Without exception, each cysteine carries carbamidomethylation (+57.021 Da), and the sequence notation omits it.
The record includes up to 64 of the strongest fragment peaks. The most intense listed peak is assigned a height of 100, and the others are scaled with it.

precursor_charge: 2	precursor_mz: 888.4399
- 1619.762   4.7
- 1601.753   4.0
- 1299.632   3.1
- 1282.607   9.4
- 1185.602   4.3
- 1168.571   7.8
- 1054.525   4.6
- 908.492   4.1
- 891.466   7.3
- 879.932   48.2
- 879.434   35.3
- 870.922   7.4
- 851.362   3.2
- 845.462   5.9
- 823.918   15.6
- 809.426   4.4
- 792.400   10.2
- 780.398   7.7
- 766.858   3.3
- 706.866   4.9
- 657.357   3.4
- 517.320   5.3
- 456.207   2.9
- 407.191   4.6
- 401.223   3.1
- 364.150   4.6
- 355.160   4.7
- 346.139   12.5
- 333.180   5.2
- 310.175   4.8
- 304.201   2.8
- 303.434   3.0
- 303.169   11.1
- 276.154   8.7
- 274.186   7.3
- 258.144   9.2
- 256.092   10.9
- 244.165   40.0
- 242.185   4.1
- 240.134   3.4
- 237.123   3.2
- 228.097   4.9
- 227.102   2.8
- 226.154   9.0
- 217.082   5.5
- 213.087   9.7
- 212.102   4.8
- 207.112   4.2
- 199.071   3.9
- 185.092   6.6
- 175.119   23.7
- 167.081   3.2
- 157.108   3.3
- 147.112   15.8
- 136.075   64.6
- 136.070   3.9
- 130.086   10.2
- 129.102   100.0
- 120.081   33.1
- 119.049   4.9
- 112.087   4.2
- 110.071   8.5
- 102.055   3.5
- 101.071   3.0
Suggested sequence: ESFLNNYVYEVSRR - 99%
Monoisotopic mass: 1774.8638 Da
Mass error: +0.8 ppm
Explained intensity: 50%
Bond coverage: 9 of 13
Observed mass: 1774.865 Da
Residues the ladder does not order: N6-Y7, Y9-E10, V11-R13
Peak labels: a1 102.055 | R-NH3 immonium 112.087 | F immonium 120.081 | Y immonium 136.075 | y1-H2O 157.108 | y1 175.119 | b2-H2O 199.071 | b2 217.082 | b3-H2O 346.139 | b3 364.150 | y3-NH3 401.223 | y4 517.320 | y11++ 706.866 | y12++ 780.398 | y6-NH3 792.400 | y6 809.426 | y13++ 823.918 | b7-NH3 851.362 | precursor-H2O++ 879.434 | precursor-NH3++ 879.932 | y7-NH3 891.466 | y7 908.492 | y8-NH3 1054.525 | y9-NH3 1168.571 | y9 1185.602 | y10-NH3 1282.607 | y10 1299.632 | b13 1601.753

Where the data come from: The protein sample was treated with trypsin for digestion. The spectra were recorded on Q Exactive HF-X.